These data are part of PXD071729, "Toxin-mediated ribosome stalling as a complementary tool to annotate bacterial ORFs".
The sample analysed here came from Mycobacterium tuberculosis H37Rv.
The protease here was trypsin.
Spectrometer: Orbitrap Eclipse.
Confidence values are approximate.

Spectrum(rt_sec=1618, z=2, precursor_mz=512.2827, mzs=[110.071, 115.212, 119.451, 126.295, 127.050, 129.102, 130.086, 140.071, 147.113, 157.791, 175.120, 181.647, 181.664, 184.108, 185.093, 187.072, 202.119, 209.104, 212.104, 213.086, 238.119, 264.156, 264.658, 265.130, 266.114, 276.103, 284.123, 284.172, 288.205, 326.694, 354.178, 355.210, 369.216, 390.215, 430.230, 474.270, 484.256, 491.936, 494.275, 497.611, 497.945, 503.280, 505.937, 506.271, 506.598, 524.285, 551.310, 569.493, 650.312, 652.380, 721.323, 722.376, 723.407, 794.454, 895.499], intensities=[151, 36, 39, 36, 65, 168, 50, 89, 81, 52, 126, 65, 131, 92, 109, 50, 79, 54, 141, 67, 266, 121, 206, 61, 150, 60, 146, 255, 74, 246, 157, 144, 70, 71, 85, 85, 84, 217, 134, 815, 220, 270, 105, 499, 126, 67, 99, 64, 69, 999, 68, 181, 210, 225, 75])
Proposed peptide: QTAAPSIAHK
Certainty: 99%
Elemental formula: C44H74N14O14
Theoretical neutral mass: 1022.5509 Da
Precursor mass error: -0.0 ppm
Matched intensity: 48%
Bond coverage: 6 of 9
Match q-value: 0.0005
Taxon: Mycobacterium tuberculosis
Peak annotations: 147.113: y1 | 284.172: y2 | 355.210: y3 | 652.380: y6 | 326.694: y6^2 | 794.454: y8 | 895.499: y9 | 129.102: y1-H2O | 130.086: y1-NH3 | 212.104: b2-H2O | 213.086: b2-NH3 | 284.123: b3-NH3 | 354.178: b4-H2O | 430.230: b9-H2O^2 | 202.119: a2 | 503.280: precursor-H2O^2 | 185.093: internal-PS | 209.104: internal-AH | 369.216: internal-APSI | 506.271: internal-PSIAH | 110.071: imm H